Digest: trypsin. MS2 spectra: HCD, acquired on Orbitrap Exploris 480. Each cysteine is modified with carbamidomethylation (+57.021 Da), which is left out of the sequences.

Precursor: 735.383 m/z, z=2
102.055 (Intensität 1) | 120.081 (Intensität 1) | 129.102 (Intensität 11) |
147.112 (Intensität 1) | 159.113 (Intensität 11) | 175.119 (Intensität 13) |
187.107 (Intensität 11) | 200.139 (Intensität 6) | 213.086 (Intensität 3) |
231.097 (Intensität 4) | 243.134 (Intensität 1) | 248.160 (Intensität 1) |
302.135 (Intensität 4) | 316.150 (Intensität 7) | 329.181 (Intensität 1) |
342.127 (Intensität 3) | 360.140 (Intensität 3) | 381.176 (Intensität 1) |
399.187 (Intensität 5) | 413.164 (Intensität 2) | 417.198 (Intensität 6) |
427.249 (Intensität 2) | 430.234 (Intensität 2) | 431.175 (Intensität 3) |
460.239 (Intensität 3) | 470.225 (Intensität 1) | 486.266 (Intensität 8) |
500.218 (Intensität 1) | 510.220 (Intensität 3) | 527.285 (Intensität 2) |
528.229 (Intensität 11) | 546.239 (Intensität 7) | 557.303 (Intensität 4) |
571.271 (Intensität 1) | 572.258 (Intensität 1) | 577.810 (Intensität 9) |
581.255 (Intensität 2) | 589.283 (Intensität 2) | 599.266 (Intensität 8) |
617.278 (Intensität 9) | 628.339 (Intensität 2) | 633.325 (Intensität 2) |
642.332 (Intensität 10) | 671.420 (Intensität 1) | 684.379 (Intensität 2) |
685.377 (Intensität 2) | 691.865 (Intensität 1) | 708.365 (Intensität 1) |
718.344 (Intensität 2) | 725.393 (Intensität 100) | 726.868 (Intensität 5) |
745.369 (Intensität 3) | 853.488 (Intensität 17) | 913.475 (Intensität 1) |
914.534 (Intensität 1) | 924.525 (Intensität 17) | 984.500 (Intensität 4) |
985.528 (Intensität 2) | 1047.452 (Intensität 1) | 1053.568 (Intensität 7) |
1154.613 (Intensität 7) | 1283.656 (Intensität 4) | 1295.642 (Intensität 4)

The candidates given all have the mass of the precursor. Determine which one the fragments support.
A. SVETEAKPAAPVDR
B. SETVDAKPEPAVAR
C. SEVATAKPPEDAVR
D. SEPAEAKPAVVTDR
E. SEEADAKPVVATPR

The answer is SVETEAKPAAPVDR, option A. Per candidate, the matched b and y ions number 23 for A, 6 for B, 7 for C, 3 for D and 3 for E.

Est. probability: 99%
Labelled peaks: 102.055 -> immonium E | 159.113 -> a2 | 175.119 -> y1 | 187.107 -> b2 | 200.139 -> internal AK | 213.086 -> internal ET-H2O | 231.097 -> internal ET | 302.135 -> internal TEA | 316.150 -> b3 | 329.181 -> internal EAK | 342.127 -> internal ETE-H2O | 360.140 -> internal ETE | 399.187 -> b4-H2O | 417.198 -> b4 | 427.249 -> y8^2+ | 431.175 -> internal ETEA | 486.266 -> y4 | 527.285 -> y10^2+ | 528.229 -> b5-H2O | 546.239 -> b5 | 557.303 -> y5 | 577.810 -> y11^2+ | 589.283 -> a6 | 599.266 -> b6-H2O | 617.278 -> b6 | 628.339 -> y6 | 633.325 -> y12-H2O^2+ | 642.332 -> y12^2+ | 691.865 -> y13^2+ | 708.365 -> y7-NH3 | 725.393 -> y7 | 726.868 -> p-NH3^2+ | 745.369 -> b7 | 853.488 -> y8 | 924.525 -> y9 | 984.500 -> b10 | 1053.568 -> y10 | 1154.613 -> y11 | 1283.656 -> y12 | 1295.642 -> b13